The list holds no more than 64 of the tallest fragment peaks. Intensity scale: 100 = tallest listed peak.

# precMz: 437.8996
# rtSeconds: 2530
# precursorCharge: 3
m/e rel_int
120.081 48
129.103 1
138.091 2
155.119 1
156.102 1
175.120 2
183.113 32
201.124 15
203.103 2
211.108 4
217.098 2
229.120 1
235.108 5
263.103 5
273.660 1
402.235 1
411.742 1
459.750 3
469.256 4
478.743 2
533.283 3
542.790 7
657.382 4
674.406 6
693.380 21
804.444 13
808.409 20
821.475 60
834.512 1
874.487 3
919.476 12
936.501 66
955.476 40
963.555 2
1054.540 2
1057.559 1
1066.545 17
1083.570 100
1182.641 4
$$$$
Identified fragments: 674.41: y5+ | 821.48: y6+ +F | 936.50: y7+ +D | 1083.57: y8+ +F | 1182.64: y9+ +V | 229.12: b2+ +EV | 129.10: y1-H2O+ | 657.38: y5-NH3+ | 804.44: y6-NH3+ | 402.24: y6-H2O++ | 919.48: y7-NH3+ | 459.75: y7-H2O++ | 1066.55: y8-NH3+ | 533.28: y8-H2O++ | 211.11: b2-H2O+ | 201.12: a2+ | 217.10: FS-H2O internal | 235.11: FS internal | 263.10: FD internal | 120.08: Imm-F
Proposed peptide: EVFDFSQRRK
Certainty: secure, 99%
Matched intensity: 72%
Bond coverage: 5 of 9
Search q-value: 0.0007
Measured neutral mass: 1310.677 Da

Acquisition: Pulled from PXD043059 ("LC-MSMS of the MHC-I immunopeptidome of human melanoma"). The biological material was derived from Homo sapiens. Conditions of this sample: extract: MHC class I immunoprecipitated peptides. Keep in mind that nobody digested this sample with a protease before measuring it. Recorded on orbitrap.